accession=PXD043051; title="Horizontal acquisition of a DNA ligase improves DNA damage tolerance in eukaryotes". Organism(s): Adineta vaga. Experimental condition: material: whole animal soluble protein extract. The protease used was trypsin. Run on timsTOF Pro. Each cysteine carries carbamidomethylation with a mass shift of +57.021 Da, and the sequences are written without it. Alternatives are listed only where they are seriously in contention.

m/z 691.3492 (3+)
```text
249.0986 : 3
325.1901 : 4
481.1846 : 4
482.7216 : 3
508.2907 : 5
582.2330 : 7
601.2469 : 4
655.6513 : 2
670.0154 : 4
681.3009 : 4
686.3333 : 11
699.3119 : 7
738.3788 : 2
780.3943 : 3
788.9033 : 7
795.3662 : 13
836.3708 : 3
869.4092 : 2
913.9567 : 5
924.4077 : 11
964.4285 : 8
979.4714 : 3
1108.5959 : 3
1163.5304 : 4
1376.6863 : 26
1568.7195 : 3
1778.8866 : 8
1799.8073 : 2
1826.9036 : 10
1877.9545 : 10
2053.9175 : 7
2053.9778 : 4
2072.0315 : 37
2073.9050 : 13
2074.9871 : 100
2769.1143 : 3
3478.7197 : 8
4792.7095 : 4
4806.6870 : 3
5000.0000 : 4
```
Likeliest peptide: GHVFEEHQVTGTPM(ox)FIVK (confidence 0.90)
Chemical formula: C94H142N24O27S; Monoisotopic mass: 2071.0197 Da; Share of listed intensity explained: 23%; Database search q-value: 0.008; Observed mass: 2071.026 Da
Fragment ions: b8²⁺ = 482.7216; prec-CH4SO³⁺ = 670.0154; b6-H2O = 681.3009; b6 = 699.3119; b7 = 836.3708; b8 = 964.4285; y15 = 1778.8866; y16 = 1877.9545; prec = 2072.0315